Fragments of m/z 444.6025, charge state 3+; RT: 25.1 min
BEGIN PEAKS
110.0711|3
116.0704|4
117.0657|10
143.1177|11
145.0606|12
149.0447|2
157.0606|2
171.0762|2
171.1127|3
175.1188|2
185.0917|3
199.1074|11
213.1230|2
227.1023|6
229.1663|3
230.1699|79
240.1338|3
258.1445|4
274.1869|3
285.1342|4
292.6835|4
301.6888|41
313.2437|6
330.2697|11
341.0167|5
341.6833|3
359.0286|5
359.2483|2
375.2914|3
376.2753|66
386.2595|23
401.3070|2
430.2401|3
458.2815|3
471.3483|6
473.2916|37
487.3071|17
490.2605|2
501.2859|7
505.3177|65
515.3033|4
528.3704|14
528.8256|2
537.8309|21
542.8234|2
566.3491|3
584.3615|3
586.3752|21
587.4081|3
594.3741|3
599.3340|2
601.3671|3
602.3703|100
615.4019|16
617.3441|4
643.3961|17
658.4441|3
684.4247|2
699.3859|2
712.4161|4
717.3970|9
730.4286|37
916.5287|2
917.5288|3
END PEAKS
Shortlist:
#1 SGLK(tmt)DPEK(tmt) (very high, 99%)
Modified residues: a TMT 6/10/11-plex tag on K4 and a TMT 6/10/11-plex tag on K8
Chemical formula: C53[13C]8H104N12[15N]2O18
Precursor mass error: -0.4 ppm
Matched intensity: 83%
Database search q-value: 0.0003
From protein: D-beta-hydroxybutyrate dehydrogenase, mitochondrial (Bdh1, Q80XN0)
Location: 129-136
Observed mass: 1330.786 Da
Explained peaks:
376.2753  y1
505.3177  y2
602.3703  y3
301.6888  y3²⁺
717.3970  y4
537.8309  y5²⁺
594.3741  y6²⁺
145.0606  b2
258.1445  b3
615.4019  b4
730.4286  b5
359.2483  y1-NH3
487.3071  y2-H2O
584.3615  y3-H2O
292.6835  y3-H2O²⁺
699.3859  y4-H2O
528.8256  y5-H2O²⁺
240.1338  b3-H2O
712.4161  b5-H2O
117.0657  a2
587.4081  a4
143.1177  int. GL-CO
171.1127  int. GL
199.1074  int. PE-CO
227.1023  int. PE
471.3483  int. LK(tmt)
473.2916  int. K(tmt)D
528.3704  int. GLK(tmt)
586.3752  int. LK(tmt)D
643.3961  int. GLK(tmt)D
230.1699  tag ion

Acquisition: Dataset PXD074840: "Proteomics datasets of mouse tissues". Derived from Mus musculus. Conditions of this sample: strain: C57BL/6N; sex: male and female mixed in TMT set. The peptides come from proteins digested with trypsin. Tandem mass spectra were obtained on Orbitrap Exploris 240 by means of HCD fragmentation.